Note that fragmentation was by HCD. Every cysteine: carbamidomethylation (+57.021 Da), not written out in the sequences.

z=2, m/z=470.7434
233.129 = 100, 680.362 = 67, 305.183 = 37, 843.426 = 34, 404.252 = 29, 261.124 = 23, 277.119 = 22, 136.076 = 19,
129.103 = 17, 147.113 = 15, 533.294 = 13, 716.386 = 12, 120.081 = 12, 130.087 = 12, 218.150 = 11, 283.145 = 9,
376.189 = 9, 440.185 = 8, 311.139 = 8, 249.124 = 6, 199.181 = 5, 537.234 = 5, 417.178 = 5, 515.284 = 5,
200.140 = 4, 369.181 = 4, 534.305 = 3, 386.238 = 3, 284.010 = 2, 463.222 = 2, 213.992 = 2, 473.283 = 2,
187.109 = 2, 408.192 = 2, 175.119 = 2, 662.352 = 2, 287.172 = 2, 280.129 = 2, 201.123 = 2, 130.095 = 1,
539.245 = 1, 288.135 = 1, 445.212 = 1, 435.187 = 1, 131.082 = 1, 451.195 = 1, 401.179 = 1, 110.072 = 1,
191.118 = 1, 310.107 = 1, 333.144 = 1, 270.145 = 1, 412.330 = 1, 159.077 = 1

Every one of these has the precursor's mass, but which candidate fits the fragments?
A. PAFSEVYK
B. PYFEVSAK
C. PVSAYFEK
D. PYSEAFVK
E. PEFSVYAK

B (PYFEVSAK). The number of matched b and y ions is 2 for A, 10 for B, 2 for C, 4 for D and 3 for E.

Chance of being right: 99%
Assignments: 147.113 -> y1 +K, 218.150 -> y2 +A, 305.183 -> y3 +S, 404.252 -> y4 +V, 533.294 -> y5 +E, 680.362 -> y6 +F, 843.426 -> y7 +Y, 261.124 -> b2 +PY, 408.192 -> b3 +F, 537.234 -> b4 +E, 129.103 -> y1-H2O, 130.087 -> y1-NH3, 200.140 -> y2-H2O, 201.123 -> y2-NH3, 287.172 -> y3-H2O, 386.238 -> y4-H2O, 515.284 -> y5-H2O, 662.352 -> y6-H2O, 233.129 -> a2, 131.082 -> int. SA-CO, 159.077 -> int. SA, 187.109 -> int. VS, 249.124 -> int. FE-CO, 277.119 -> int. FE, 283.145 -> int. YF-CO, 311.139 -> int. YF, 376.189 -> int. FEV, 440.185 -> int. YFE, 463.222 -> int. FEVS, 120.081 -> imm. F, 136.076 -> imm. Y